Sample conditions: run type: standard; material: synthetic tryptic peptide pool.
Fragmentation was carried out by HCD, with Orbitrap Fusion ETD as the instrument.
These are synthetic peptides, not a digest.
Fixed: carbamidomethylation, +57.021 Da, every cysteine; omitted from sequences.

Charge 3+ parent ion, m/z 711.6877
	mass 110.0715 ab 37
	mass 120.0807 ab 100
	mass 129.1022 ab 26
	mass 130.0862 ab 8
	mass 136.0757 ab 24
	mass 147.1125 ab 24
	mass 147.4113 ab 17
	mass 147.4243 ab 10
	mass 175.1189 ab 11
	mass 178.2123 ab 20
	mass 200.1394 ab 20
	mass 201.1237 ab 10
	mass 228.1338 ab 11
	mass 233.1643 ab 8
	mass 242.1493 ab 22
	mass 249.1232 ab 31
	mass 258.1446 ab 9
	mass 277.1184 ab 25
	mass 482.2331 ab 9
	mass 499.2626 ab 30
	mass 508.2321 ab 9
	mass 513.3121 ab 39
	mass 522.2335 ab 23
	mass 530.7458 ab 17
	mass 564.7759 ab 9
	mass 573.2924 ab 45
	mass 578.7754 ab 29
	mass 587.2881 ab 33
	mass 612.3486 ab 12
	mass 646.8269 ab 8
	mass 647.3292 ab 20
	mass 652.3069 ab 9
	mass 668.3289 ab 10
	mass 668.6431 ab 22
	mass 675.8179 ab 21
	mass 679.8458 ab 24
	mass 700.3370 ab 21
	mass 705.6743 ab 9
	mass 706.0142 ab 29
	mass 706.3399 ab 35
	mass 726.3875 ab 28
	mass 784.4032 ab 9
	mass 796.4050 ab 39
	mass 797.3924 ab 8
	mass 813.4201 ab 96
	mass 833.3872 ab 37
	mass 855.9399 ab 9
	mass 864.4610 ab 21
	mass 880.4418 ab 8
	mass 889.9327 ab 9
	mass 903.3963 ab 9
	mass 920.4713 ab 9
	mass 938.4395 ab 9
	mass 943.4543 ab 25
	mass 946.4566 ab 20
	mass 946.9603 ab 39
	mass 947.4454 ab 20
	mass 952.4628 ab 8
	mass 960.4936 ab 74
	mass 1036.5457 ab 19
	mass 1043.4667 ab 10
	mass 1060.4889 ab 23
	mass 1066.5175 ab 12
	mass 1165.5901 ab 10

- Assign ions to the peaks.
  147.1125 y(1) +K, 499.2626 y(4) +TNH, 612.3486 y(5) +I, 726.3875 y(6) +N, 813.4201 y(7) +S, 960.4936 y(8) +F, 864.4610 y(15) 2+, 277.1184 b(2) +FE, 946.4566 b(8), 1060.4889 b(9) +N, 530.7458 b(9) 2+, 587.2881 b(10) 2+ +L, 129.1022 y(1)-H2O, 130.0862 y(1)-NH3, 482.2331 y(4)-NH3, 796.4050 y(7)-NH3, 943.4543 y(8)-NH3, 855.9399 y(15)-NH3 2+, 920.4713 y(16)-NH3 2+, 1043.4667 b(9)-NH3, 522.2335 b(9)-NH3 2+, 578.7754 b(10)-NH3 2+, 652.3069 b(11)-NH3 2+, 249.1232 a(2), 705.6743 p-H2O 3+, 706.0142 p-NH3 3+, 200.1394 internal-KA, 228.1338 internal-NL, 110.0715 imm H, 120.0807 imm F, 706.3399 p-NH3 3+ M+1, 947.4454 b(8) M+1

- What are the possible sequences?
  FEEHGKAFNLFSNITNHK
Posterior probability: 0.99

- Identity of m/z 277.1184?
  The peak at m/z 277.1184 is the ion b(2), which here means the first 2 residues (FE), charge 1+.